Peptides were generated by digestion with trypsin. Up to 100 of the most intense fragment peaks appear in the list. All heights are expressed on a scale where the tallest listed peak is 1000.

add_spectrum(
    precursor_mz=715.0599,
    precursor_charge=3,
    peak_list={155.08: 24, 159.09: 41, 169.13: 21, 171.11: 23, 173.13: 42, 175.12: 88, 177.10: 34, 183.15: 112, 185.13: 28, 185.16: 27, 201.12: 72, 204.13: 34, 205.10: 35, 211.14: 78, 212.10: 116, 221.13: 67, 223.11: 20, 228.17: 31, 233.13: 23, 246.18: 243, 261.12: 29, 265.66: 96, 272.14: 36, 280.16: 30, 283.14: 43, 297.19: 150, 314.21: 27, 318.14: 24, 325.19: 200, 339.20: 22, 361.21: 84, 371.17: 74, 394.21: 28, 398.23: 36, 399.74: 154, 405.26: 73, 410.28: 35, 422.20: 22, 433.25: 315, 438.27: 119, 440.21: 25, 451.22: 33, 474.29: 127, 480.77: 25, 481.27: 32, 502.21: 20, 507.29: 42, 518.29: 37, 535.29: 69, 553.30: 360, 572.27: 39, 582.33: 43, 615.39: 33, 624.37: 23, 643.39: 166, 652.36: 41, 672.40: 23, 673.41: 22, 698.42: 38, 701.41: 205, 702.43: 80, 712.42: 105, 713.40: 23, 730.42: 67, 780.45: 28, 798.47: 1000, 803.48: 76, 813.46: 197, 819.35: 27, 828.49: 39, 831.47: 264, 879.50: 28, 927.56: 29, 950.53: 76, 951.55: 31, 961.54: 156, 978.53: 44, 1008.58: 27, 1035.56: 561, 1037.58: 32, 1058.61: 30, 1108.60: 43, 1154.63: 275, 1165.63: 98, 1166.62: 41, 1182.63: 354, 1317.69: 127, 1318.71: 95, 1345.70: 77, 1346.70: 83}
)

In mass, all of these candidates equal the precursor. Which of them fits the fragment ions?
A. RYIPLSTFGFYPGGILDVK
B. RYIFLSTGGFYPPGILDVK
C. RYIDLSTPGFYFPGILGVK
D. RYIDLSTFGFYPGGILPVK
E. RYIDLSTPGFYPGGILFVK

A fits best.

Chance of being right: 0.99
Matched peaks:
798.47	y8+
1035.56	b9+
553.30	int PGGILD
1182.63	b10+
433.25	b3+
1154.63	a10+
831.47	b7+
246.18	y2+
701.41	y7+
325.19	int PGGI
813.46	b7-H2O+
643.39	b5+
961.54	y9+
399.74	y8++
1317.69	a11+
474.29	y4+
438.27	int PGGIL
212.10	int PGG
183.15	int IP-CO
712.42	b6-H2O+
1165.63	y11+
265.66	b4++
361.21	y3+
1346.70	b11+ isotope
702.43	a6+
211.14	int IP
1345.70	b11+
803.48	a7+
405.26	a3+
201.12	int LS
730.42	b6+
978.53	b8+
1108.60	y10+
173.13	int LS-CO
518.29	b9++
205.10	int FG
177.10	int FG-CO
615.39	a5+
481.27	y9++
228.17	y2-H2O+
261.12	int YP
780.45	y8-H2O+
480.77	b8-H2O++
318.14	int YPG
155.08	int PG
171.11	int GI
233.13	int YP-CO
713.40	b6-NH3+